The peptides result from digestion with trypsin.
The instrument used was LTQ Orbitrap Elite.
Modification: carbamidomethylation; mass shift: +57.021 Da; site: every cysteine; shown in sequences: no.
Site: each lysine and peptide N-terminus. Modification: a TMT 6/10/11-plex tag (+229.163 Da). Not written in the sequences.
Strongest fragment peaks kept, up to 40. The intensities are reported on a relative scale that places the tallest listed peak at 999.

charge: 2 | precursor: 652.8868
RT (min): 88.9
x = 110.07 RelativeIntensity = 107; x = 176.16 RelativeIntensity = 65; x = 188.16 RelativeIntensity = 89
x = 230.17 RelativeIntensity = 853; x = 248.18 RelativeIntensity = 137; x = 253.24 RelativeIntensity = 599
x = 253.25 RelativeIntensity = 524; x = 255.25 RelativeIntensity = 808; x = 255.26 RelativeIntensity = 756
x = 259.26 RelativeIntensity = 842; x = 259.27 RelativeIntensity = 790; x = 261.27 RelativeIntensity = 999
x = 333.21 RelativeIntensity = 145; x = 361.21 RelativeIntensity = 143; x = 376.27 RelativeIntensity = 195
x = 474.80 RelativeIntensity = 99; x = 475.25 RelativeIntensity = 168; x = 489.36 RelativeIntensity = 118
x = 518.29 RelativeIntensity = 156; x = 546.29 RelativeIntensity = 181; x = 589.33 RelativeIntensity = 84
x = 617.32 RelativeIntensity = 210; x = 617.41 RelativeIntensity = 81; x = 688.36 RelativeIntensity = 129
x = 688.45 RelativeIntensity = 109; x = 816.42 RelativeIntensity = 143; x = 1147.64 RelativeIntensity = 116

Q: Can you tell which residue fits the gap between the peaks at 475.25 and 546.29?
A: Gap: 71.04 | Match: alanine (A) | Residue mass: 71.04

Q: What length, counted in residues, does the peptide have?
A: Residues: 8.

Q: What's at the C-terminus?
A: Lysine [K].

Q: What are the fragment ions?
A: 376.27: y1+; 489.36: y2+; 617.41: y3+; 688.45: y4+; 361.21: b1+; 475.25: b2+; 546.29: b3+; 617.32: b4+; 688.36: b5+; 816.42: b6+; 333.21: a1+; 518.29: a3+; 589.33: a4+; 230.17: whole tag

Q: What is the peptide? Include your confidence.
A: MNAAAQLK, probability 99%